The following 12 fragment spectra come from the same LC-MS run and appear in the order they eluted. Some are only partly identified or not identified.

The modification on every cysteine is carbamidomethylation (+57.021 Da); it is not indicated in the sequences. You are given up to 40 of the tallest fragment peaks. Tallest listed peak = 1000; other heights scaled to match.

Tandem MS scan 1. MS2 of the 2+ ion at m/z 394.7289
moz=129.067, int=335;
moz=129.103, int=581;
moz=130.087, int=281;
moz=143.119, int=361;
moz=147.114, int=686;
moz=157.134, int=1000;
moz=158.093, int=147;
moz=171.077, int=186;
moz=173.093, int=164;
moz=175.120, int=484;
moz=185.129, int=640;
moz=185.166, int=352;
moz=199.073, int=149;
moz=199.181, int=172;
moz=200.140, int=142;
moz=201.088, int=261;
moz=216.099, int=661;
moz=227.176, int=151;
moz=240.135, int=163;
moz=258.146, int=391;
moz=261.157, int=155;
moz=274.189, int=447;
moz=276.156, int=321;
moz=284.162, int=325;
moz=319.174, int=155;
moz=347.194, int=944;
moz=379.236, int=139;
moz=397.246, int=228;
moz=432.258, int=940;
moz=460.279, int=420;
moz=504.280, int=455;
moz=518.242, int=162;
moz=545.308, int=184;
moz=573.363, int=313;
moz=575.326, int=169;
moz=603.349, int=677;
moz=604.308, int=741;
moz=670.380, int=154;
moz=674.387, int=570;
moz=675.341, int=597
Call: TNLIAEK (fairly confident, 95%)
Assignments:
ion	m/z
y1-H2O	129.103
y1-NH3	130.087
y1	147.114
b2-NH3	199.073
b2	216.099
y2-H2O	258.146
y2	276.156
y3	347.194
y4	460.279
y5	573.363
y6-NH3	670.380

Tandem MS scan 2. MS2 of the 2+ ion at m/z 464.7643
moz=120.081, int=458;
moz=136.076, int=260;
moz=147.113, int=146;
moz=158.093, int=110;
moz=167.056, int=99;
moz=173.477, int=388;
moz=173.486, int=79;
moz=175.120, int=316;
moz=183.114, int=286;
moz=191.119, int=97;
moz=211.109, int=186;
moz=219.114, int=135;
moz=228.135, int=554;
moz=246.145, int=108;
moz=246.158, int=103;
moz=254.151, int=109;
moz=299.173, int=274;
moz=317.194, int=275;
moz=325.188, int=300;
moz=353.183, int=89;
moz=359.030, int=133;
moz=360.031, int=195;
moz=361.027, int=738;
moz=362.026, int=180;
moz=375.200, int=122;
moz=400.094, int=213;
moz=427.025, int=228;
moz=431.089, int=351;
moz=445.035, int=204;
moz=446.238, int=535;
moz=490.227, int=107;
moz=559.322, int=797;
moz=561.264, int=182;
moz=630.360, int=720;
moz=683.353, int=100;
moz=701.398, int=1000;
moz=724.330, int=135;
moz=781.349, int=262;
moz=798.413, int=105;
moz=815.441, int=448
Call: NSVRPEVK (doubtful, 30%) / LLPNTSGAR (doubtful, 5%)
Assignments for the first candidate:
ion	m/z
y1	147.113
b6	683.353
Further peaks fit a co-eluting peptide: FGYADEAR/2 at m/z 464.71, with y1 175.120, y2 246.158, y3 375.200, y4 490.227, y5 561.264, y6 724.330, y7 781.349

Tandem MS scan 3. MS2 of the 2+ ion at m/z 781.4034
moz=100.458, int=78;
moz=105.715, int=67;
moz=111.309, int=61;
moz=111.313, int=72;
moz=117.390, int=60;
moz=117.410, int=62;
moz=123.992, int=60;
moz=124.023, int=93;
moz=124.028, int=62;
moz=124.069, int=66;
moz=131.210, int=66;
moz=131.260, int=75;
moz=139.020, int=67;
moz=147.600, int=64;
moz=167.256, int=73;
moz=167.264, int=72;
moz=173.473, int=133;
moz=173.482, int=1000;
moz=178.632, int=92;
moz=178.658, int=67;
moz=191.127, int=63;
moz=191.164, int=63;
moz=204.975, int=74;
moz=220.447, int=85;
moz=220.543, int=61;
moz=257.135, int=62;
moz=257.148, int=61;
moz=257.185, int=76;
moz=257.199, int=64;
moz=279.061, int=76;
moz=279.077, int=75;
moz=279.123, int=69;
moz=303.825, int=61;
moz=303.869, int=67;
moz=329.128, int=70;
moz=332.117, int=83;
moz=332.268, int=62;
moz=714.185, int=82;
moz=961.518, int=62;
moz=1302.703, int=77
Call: not identified

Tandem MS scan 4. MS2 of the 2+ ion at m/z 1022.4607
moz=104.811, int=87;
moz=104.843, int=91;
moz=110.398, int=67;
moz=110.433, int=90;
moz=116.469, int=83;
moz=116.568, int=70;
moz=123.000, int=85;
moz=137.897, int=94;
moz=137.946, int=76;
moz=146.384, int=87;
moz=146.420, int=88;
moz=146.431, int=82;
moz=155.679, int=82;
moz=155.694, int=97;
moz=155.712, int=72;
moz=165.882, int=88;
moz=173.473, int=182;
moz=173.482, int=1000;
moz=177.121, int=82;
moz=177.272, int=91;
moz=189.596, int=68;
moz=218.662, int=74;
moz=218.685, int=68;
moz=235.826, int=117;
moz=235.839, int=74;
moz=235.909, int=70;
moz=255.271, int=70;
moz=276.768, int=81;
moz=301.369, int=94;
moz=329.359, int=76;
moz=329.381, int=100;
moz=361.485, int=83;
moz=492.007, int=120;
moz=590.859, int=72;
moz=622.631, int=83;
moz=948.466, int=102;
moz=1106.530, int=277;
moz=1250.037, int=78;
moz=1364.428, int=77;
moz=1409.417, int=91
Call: FETTCADISAGGLCVEASR (tentative, 60%)
Assignments:
ion	m/z
y9	948.466
y11	1106.530

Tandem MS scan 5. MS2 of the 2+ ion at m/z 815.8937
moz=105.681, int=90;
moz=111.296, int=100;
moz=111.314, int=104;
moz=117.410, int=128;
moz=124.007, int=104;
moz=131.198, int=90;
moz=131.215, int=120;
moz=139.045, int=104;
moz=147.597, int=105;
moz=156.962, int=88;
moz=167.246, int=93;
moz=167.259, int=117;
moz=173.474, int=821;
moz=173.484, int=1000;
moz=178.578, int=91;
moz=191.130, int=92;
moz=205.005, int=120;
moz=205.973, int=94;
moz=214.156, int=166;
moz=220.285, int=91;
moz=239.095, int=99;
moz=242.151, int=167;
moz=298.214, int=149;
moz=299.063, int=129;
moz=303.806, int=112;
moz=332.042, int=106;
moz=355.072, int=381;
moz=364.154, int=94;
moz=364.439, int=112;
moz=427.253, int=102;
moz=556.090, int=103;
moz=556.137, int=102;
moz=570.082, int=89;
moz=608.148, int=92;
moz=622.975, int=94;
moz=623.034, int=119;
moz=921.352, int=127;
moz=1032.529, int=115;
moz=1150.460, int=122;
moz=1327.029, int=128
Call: LALALDLEDEEDER (tentative, 45%)
Assignments:
ion	m/z
b3	298.214
y7	921.352

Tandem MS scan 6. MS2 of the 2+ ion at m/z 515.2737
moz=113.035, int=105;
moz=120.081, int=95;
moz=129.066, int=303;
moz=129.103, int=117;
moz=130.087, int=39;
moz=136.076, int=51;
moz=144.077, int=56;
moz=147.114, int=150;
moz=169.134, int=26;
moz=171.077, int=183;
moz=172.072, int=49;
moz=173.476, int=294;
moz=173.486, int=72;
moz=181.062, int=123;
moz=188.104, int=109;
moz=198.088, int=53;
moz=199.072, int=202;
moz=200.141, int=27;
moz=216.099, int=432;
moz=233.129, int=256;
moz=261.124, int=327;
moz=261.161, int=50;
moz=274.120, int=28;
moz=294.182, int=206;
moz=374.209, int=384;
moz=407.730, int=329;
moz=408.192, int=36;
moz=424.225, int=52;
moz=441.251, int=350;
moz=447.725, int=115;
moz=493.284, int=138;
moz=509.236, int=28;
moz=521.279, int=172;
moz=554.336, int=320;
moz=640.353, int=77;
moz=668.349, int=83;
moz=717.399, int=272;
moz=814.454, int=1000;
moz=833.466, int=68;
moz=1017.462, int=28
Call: TNPYIFFK (confident, 99%)
Assignments:
ion	m/z
imm. F	120.081
y1-H2O	129.103
y1-NH3	130.087
imm. Y	136.076
y1	147.114
a2	188.104
b2-H2O	198.088
b2-NH3	199.072
b2	216.099
int PY-CO	233.129
int PY	261.124
int IF	261.161
y2	294.182
int PYI	374.209
y6^2	407.730
y3-NH3	424.225
y3	441.251
int PYIF	521.279
y4	554.336
int PYIFF	668.349
y5	717.399
y6	814.454

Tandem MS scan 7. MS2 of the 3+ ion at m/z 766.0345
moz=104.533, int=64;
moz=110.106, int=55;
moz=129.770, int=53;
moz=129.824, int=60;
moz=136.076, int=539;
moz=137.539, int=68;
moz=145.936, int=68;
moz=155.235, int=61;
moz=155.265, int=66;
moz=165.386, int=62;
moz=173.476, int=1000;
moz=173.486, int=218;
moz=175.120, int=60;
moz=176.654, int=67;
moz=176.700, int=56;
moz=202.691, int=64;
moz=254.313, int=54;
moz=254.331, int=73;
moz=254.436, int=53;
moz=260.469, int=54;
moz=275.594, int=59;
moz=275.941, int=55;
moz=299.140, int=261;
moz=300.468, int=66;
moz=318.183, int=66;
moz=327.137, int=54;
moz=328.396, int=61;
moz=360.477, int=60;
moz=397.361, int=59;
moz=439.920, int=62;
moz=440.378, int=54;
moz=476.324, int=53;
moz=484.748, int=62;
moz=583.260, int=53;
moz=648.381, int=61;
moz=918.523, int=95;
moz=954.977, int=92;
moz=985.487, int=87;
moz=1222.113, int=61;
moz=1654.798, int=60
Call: YYSDLLDTYDEAAAIKESTK (doubtful, 35%)
Assignments:
ion	m/z
imm. Y	136.076
a2	299.140
b2	327.137
y9	918.523
y18^2	985.487
y15	1654.798

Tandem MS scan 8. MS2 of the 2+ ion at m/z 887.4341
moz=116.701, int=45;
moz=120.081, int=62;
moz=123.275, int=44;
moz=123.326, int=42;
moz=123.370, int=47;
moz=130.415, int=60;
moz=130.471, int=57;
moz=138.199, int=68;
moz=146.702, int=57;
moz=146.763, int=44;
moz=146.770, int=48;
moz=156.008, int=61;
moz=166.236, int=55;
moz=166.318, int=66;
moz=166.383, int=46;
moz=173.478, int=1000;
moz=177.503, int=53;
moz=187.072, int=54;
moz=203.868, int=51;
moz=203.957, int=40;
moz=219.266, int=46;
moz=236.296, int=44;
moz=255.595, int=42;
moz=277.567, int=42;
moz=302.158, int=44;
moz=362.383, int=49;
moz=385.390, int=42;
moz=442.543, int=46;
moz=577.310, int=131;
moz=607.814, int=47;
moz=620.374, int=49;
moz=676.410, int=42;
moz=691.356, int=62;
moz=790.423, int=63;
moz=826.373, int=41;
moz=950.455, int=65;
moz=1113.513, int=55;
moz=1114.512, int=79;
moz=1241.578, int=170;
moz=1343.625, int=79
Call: unassigned
Seems to contain ions of: EGVFTGAYCVNPFTGR/2 at m/z 887.91, with b2 187.072, y5 577.310, y6 691.356, y7 790.423, y8 950.455, y9 1113.513, y11 1241.578

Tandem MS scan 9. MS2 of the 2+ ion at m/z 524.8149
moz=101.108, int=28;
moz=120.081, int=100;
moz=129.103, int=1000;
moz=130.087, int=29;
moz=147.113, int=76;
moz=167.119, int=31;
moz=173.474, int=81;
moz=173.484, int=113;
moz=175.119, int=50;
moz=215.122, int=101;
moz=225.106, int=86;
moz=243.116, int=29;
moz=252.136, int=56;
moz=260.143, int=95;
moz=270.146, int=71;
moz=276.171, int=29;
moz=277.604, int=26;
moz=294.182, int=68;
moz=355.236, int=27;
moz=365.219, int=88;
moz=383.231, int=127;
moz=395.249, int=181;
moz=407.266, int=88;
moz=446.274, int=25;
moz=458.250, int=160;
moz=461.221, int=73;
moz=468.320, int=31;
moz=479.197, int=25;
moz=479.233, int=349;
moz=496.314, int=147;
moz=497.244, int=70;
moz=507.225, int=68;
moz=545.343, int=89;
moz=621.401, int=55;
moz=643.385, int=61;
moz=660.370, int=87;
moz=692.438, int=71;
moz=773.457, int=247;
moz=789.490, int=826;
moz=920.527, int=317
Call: KMPATILFK (confident, 98%)
Assignments:
ion	m/z
a1	101.108
imm. F	120.081
y1-H2O	129.103
y1-NH3	130.087
y1	147.113
b2-NH3	243.116
int PAT-H2O	252.136
b2	260.143
int PAT	270.146
y2-H2O	276.171
y2	294.182
int PATI	383.231
y7^2	395.249
y3	407.266
int PATIL	496.314
y5	621.401
int PATILF	643.385
y6	692.438
y7	789.490
y8	920.527

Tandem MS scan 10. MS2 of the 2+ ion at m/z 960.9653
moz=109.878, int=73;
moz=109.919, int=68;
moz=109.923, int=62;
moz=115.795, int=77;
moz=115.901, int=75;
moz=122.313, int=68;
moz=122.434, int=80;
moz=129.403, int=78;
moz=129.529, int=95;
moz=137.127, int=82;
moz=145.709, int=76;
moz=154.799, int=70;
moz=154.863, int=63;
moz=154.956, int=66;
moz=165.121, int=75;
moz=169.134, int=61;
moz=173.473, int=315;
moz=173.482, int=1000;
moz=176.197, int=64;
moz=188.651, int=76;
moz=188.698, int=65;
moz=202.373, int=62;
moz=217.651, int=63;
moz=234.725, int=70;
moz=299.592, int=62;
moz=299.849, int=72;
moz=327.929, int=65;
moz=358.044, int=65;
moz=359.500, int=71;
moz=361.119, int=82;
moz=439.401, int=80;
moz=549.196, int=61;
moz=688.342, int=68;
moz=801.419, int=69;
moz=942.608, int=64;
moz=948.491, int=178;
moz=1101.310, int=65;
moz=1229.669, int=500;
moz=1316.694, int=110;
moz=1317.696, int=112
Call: LMCEASPLAFLAEQAGGR (fairly confident, 85%)
Assignments:
ion	m/z
int CEA	361.119
y7	688.342
y8	801.419
y9	948.491
y12	1229.669
y13	1316.694
y13 13C	1317.696

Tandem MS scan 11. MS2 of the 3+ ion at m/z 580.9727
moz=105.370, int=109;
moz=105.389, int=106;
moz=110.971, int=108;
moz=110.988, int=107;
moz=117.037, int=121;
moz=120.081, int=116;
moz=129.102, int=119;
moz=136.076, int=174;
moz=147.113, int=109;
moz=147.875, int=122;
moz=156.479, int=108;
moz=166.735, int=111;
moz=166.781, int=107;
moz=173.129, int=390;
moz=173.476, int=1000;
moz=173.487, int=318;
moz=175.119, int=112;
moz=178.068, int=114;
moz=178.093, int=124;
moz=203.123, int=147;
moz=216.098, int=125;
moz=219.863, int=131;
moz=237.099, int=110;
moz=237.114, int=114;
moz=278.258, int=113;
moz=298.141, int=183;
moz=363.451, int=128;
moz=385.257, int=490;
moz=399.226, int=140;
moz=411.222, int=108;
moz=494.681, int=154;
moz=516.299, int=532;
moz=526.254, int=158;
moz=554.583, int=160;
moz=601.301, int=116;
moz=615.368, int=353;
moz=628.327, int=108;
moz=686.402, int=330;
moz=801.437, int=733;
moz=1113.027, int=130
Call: VMDALPEAIDAVMPLR (fairly confident, 90%)
Assignments:
ion	m/z
y1	175.119
a2	203.123
int PEA	298.141
y3	385.257
int IDAV	399.226
int ALPE	411.222
y4	516.299
int PEAID	526.254
y5	615.368
y6	686.402
y7	801.437

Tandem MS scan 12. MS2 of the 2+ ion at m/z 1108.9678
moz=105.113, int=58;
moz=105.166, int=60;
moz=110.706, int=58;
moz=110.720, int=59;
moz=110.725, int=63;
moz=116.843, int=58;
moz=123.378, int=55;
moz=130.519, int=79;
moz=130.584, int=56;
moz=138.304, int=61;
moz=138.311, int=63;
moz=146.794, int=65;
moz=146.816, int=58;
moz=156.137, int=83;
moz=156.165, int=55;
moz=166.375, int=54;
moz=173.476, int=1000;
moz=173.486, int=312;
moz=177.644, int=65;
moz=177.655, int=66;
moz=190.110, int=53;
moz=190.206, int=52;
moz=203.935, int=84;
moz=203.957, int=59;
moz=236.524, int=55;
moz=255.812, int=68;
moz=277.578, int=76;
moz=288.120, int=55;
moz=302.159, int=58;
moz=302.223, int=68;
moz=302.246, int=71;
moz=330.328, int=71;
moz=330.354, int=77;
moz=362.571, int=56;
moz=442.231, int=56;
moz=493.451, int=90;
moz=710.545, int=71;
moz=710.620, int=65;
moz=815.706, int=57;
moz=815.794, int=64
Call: AAADIFNDMATFADAGVSEADD (tentative, 45%)
Assignments:
ion	m/z
b5	442.231

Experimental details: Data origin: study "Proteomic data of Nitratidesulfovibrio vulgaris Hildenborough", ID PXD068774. This sample is of Nitratidesulfovibrio vulgaris str. Hildenborough origin. Cell pellets freeze-thaw lysed, deoxycholate, DTT/IAA, in-solution trypsin digestion, BSA spike, C18 ziptip desalting; nanoLC C18 120-min gradient, Orbitrap Fusion positive mode, CID MS2 in ion trap, label-free. Experimental condition: strain: Hildenborough DSM 644; material: whole cell pellet; treatment: no sulfamethoxazole; dose: 0 µM; medium: hydrogen, acetate, sulfate; time: day 31, late stationary phase; extract: tryptic digest of crude extract. Digestion was done with trypsin. The instrument was Orbitrap Fusion, and the fragmentation method was HCD.